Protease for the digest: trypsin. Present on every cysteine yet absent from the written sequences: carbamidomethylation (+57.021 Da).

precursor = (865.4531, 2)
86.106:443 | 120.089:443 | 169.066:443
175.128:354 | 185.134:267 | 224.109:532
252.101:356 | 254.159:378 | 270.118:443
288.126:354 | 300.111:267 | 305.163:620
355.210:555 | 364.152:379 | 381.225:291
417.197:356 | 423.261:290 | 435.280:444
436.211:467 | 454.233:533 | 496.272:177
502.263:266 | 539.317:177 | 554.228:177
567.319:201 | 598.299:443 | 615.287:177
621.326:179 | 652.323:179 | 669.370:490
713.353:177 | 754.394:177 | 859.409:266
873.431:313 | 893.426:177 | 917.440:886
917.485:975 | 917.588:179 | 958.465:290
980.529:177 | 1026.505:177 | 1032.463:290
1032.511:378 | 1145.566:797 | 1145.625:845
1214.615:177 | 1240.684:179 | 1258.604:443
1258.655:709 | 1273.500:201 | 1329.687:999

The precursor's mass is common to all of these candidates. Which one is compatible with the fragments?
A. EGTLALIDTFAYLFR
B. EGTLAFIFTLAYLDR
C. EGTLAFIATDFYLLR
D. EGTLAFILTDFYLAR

Answer: A
Matches among the b and y ions: 8 for A, 4 for B, 3 for C and 4 for D.

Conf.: 99%
Labelled peaks:
1329.687,y11
917.485,y7
1145.625,y9
1258.655,y10
305.163,y2-NH3
454.233,b5-H2O
669.370,y5
435.280,y3
169.066,b2-H2O
270.118,b3-H2O
364.152,internal DTF
1032.511,y8
288.126,b3
567.319,b6-H2O
621.326,y10-NH3++
652.323,y5-NH3
1240.684,y10-H2O